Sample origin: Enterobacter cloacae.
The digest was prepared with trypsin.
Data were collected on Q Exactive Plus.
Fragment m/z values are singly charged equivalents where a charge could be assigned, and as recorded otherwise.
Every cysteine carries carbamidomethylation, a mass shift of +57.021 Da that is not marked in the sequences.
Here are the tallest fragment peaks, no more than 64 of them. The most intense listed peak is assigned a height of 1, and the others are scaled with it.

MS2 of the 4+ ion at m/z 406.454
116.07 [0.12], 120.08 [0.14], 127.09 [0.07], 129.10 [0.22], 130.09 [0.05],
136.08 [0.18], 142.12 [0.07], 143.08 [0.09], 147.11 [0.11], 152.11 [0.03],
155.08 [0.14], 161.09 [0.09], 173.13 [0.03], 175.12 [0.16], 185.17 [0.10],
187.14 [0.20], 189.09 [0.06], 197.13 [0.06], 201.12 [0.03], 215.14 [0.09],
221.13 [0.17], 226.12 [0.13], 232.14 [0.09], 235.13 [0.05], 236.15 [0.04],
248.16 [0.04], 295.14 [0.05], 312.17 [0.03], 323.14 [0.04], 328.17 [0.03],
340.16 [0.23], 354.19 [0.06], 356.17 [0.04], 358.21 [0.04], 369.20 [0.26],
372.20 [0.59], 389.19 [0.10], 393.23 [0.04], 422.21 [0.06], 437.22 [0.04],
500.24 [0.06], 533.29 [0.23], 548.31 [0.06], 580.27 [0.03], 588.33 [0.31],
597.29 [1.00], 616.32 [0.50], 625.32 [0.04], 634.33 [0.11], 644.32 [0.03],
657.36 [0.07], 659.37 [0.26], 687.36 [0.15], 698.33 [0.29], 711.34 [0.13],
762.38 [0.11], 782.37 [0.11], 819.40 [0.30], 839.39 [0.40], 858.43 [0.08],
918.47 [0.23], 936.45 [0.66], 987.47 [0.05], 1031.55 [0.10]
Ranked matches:
  RGGTPFAPGANPMHGR, 99%
Calculated mass: 1621.7896 Da; Cleavages seen: 12 of 15; Measured neutral mass: 1621.787 Da; Residues whose order the peaks leave open: R1-T4
Ion assignments:
120.08 → imm(F)
127.09 → int. PG-CO
155.08 → int. PG
175.12 → y1+
226.12 → int. APG
232.14 → y2+
235.13 → b5++
340.16 → int. PGAN
354.19 → b4-H2O+
356.17 → y6++
369.20 → y3+
372.20 → b4+
437.22 → int. PGANP
500.24 → y4+
580.27 → y5-NH3+
588.33 → a6+
597.29 → y5+
616.32 → b6+
659.37 → a7+
687.36 → b7+
711.34 → y6+
782.37 → y7+
839.39 → y8+
936.45 → y9+